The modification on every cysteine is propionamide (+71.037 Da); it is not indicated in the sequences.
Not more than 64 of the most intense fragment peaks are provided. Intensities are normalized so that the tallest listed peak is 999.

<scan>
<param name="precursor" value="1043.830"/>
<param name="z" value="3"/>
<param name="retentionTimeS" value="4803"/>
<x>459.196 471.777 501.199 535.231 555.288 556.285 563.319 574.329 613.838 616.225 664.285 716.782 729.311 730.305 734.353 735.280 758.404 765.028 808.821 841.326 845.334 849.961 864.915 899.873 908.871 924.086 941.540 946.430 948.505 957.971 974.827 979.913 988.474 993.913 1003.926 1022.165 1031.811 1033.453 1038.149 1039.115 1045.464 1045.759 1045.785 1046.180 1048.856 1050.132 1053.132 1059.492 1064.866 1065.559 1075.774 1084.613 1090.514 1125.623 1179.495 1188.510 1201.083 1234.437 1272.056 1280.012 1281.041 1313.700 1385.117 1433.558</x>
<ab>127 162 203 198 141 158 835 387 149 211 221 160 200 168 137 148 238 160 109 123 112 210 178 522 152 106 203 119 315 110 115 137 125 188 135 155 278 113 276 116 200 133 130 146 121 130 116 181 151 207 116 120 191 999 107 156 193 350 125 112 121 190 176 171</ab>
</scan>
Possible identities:
* DPSSNDIN[+0.9840]GGM[+15.9949]EPTPSTVSTPSPSADLLGLR | likely
Observed mass: 3128.468 Da
Ion assignments:
- 501.199: b(5)
- 563.319: y(11)++
- 613.838: y(12)++
- 616.225: b(6)
- 729.311: b(7)
- 941.540: y(9)
- 948.505: y(19)++
- 1038.149: prec-NH3+++
- 1125.623: y(11)
- 1201.083: y(24)++
- 1234.437: b(12)
- 1313.700: y(13)

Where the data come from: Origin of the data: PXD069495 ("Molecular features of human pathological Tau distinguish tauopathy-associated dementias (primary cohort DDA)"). The sample was taken from Homo sapiens. Sample details: material: cerebral cortex; clinical group: chronic traumatic encephalopathy; extract: sarkosyl-insoluble fraction. Proteins were subjected to digestion with trypsin. The experiment used timsTOF Pro as its mass spectrometer.